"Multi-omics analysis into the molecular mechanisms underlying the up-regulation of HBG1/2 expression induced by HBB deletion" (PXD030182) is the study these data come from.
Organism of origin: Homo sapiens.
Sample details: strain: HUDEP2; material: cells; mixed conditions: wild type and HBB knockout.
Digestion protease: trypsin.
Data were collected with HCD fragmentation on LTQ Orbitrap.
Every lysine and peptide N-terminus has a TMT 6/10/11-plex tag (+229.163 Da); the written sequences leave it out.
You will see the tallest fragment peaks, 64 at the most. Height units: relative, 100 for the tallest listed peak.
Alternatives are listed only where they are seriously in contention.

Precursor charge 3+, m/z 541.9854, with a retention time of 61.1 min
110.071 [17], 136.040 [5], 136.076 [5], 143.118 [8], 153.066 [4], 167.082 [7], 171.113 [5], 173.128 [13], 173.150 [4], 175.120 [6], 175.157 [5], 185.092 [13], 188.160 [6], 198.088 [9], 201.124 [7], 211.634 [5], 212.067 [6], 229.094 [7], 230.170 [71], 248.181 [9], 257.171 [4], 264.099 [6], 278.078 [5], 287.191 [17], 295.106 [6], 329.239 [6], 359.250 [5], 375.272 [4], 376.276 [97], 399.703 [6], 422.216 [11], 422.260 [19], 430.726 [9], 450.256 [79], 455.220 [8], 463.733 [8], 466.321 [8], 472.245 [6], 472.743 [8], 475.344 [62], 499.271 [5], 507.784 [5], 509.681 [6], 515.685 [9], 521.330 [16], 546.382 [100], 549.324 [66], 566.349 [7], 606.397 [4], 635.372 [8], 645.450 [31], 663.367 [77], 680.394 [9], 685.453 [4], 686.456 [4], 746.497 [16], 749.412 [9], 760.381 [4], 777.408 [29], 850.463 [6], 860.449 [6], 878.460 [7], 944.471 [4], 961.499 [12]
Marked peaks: imm Y (136.08); int VA-CO (143.12); int VA (171.11); int TV-CO (173.13); int TV (201.12); int NN (229.09); tag ion (230.17); b1 (287.19); y1-NH3 (359.25); y1 (376.28); a2 (422.26); b2 (450.26); y2 (475.34); a3 (521.33); y3 (546.38); b3 (549.32); a4 (635.37); y4 (645.45); b4 (663.37); y5 (746.50); a5 (749.41); b5-NH3 (760.38); b5 (777.41); a6 (850.46); b6-H2O (860.45); b6 (878.46); b7-H2O (961.50)
Candidate peptides:
* GYVNNTTVAVK	0.99
Modified residues: only the fixed ones
Formula: C67[13C]8H124N16[15N]2O21
Calculated monoisotopic mass: 1622.9398 Da
Matched intensity: 76%
Bond coverage: 10 of 10
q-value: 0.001
Species: Homo sapiens
Neutral mass: 1622.934 Da
Stretches of unproven order: none